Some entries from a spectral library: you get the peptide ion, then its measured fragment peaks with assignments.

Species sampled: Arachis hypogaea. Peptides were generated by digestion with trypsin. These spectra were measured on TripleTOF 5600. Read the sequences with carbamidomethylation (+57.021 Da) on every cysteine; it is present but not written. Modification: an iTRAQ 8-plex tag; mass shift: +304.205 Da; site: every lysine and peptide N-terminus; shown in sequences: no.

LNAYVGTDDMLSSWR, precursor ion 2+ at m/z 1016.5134
136.075|0.464 imm Y
141.100|0.300
143.102|0.382
145.108|0.327
147.108|0.298
160.091|0.278
161.110|0.308
175.117|0.520 y_1
201.183|0.662
203.180|0.383
219.187|0.302
219.198|0.492
255.092|0.271
304.223|0.327
305.148|0.273
305.210|0.761
369.198|0.197
418.224|0.243
418.296|0.876 b_1
419.250|0.442
451.318|1.000
452.335|0.233
532.349|0.597 b_2
548.305|0.205
566.327|0.302
567.314|0.313
567.348|0.278
603.380|0.450 b_3
646.348|0.276
661.371|0.218
682.370|0.272
683.390|0.222
738.439|0.204
757.449|0.711
766.430|0.461 b_4
779.370|0.272
780.380|0.398
780.426|0.369
791.476|0.222
796.418|0.229
798.411|0.257
841.463|0.242
865.507|0.327 b_5
881.410|0.251
894.427|0.763 y_7
973.495|0.352
999.571|0.216
1008.002|0.271 prec-NH3^2+
1059.540|0.216
1066.547|0.231
1112.644|0.230
1134.542|0.300
1168.537|0.412
1221.624|0.223
1253.655|0.271 b_9
1266.590|0.244 y_11
1333.652|0.300
1349.657|0.216
1350.702|0.338
1387.711|0.225
1430.618|0.272
1465.695|0.243
1494.841|0.257
2030.390|0.594
Confidence in the match: almost certain

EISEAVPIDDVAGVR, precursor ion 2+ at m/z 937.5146
130.064|0.083
143.102|0.054
145.103|0.070
147.109|0.058
149.116|0.029
159.093|0.052
161.110|0.029
163.103|0.029
175.119|0.058 y_1
181.096|0.035
199.109|0.029
201.182|0.110
205.193|0.045
219.194|0.105
221.195|0.060
223.199|0.046
253.095|0.029
259.092|0.031
305.197|0.029
305.212|0.048 tag ion
434.251|0.303 b_1
436.250|0.120
441.203|0.068
451.313|0.103
501.314|0.167 y_5
501.340|0.037
512.273|0.031 y_10-NH3^2+
519.356|0.039
547.334|0.052 b_2
548.362|0.033
614.375|0.047
616.344|0.165 y_6
634.367|0.044 b_3
649.367|0.060
737.502|0.060
737.528|0.037
747.904|0.029
763.403|0.045 b_4
763.428|0.046
792.429|0.035
834.441|0.064 b_5
834.467|0.054
840.462|0.089
840.485|0.046
924.469|0.028 y_9-NH3
928.526|0.027
933.508|0.091 b_6
933.537|0.037
933.561|0.031
941.515|0.112 y_9
942.491|0.046
942.544|0.074
954.511|0.031
1025.568|0.046
1027.465|0.049
1040.597|0.045
1111.612|0.072 y_11
1327.689|0.045 y_13
1327.719|0.079
1440.755|0.070 y_14
1440.810|0.099
1752.846|0.029
1874.020|1.000
1924.927|0.038
Confidence in the match: almost certain

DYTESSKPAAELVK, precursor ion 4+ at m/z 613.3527
110.071|0.077
136.076|0.111 imm Y
141.090|0.056
141.101|0.183 int. PA-CO
143.102|0.138
145.100|0.083
145.112|0.061
147.109|0.101
159.104|0.050
161.112|0.061
163.110|0.059
169.097|0.218 int. PA
185.165|0.060
188.110|0.055
201.183|0.405
203.185|0.156
215.120|0.050
219.193|0.356
221.192|0.094
240.135|0.212 int. PAA
305.212|0.225 tag ion
341.184|0.063
349.234|0.041
369.174|0.250
388.288|0.073
420.240|0.502 b_1
451.320|1.000 y_1
452.313|0.102
482.259|0.057 int. PAAEL
550.388|0.548 y_2
555.312|0.083 a_2
583.301|0.337 b_2
589.373|0.042
663.449|0.046
663.472|0.088 y_3
663.491|0.043
666.333|0.131
666.345|0.048 b_3-H2O
666.369|0.049
684.354|0.108 b_3
696.398|0.050
710.859|0.068
792.528|0.053 y_4
794.423|0.077 b_9^2+
795.385|0.041 b_4-H2O
813.385|0.111 b_4
813.417|0.042
894.473|0.150 b_11^2+
894.953|0.058
951.003|0.076 b_12^2+
969.445|0.056 b_6-H2O
986.485|0.050
987.557|0.047
1004.490|0.067
1031.626|0.073
1031.646|0.050 y_7
1031.671|0.071
1115.559|0.048
1391.739|0.083
1401.740|0.145 b_7-H2O
1419.758|0.617 b_7
1421.796|0.056
1659.885|0.047
1787.882|0.155
Confidence in the match: almost certain